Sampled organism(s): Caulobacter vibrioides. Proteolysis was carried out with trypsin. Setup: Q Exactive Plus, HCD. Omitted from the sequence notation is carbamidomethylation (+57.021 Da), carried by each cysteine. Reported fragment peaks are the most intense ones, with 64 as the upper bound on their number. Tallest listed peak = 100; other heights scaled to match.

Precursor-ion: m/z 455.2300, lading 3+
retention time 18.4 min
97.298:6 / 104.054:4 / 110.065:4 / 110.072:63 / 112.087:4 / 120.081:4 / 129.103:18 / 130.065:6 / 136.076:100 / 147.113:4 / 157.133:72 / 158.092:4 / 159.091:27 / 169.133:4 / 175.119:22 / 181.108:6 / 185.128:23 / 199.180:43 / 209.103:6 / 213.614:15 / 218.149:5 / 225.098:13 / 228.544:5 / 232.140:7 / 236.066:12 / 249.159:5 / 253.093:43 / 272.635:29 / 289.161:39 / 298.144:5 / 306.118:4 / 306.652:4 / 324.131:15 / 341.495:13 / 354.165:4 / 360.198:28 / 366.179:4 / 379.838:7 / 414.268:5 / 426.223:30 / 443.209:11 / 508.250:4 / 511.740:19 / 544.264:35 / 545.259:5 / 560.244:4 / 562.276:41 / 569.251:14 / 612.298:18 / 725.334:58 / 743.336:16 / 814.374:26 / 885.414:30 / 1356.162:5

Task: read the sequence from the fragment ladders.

Neutral mass 1362.668 Da (precursor m/z 455.2300, 3+).

Reading the y ions from the C-terminus, with water plus a proton (19.018) as the start:
y1 175.119: +156.101 = R
y2 232.140: +57.021 = G
y3 289.161: +57.021 = G
y4 426.223: +137.062 = H
y5 612.298: +186.075 = W
y6 743.336: +131.038 = M
y7 814.374: +71.038 = A
y8 885.414: +71.040 = A
From the last y ion to the whole peptide (MH+): 478.26 = a stretch that the mass alone does not identify

The steps fix (478.26 Da)AAMWHGGR, where a mass stands for residues that they leave open.

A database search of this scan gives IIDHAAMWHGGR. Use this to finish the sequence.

- IIDH: calculated 478.254, observed 478.26
Peptide mass: 1362.662 Da (calculated).

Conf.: high
What each peak is: imm H (110.072), int(DH) (253.093), a2 (199.180), y3 (289.161), y4 (426.223), y8 (885.414), imm W (159.091), y7 (814.374), y1 (175.119), y9 2+ (511.740), y5 (612.298), y6 (743.336), y4 2+ (213.614), int(DHA) (324.131), y10 2+ (569.251), int(DH-CO) (225.098), y9 3+ (341.495), y8 2+ (443.209), y2 (232.140), y10 3+ (379.838), int(HA) (209.103), int(HA-CO) (181.108), y5-NH3 2+ (298.144), imm M (104.054), y5 2+ (306.652), imm R-NH3 (112.087), y10-H2O 2+ (560.244), y1-NH3 (158.092), int(IDH) (366.179)